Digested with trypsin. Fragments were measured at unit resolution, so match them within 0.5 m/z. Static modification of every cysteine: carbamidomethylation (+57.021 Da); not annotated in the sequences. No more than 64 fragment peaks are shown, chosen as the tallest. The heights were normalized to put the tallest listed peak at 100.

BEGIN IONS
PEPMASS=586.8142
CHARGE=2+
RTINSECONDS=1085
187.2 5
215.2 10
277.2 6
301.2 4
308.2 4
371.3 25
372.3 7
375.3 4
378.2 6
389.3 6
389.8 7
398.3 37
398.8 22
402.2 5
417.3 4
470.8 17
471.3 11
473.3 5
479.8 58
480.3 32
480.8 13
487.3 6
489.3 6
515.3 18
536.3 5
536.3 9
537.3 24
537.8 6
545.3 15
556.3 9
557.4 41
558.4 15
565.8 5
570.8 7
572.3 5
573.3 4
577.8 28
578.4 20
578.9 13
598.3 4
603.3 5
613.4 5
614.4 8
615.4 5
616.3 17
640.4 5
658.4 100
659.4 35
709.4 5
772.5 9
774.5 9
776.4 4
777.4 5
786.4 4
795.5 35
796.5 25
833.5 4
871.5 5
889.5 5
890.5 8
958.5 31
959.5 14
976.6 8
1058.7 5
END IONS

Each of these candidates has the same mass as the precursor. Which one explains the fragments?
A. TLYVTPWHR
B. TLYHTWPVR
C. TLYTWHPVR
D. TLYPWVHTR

TLYHTWPVR, labeled B.

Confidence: 99%
Ion assignments: y5+ (658.4) | y7++ (479.8) | y4+ (557.4) | y6++ (398.3) | y6+ (795.5) | y5+ 13C (659.4) | y7+ (958.5) | parent-H2O++ (577.8) | y3+ (371.3) | b4+ (515.3) | y7-H2O++ (470.8) | b5+ (616.3) | y4+ 13C (558.4) | y7+ 13C (959.5) | b2+ (215.2) | y8++ (536.3) | y3+ 13C (372.3) | b3+ (378.2) | a4+ (487.3) | y5-H2O+ (640.4) | y6-H2O+ (777.4) | a7+ (871.5) | a2+ (187.2) | b5-H2O+ (598.3)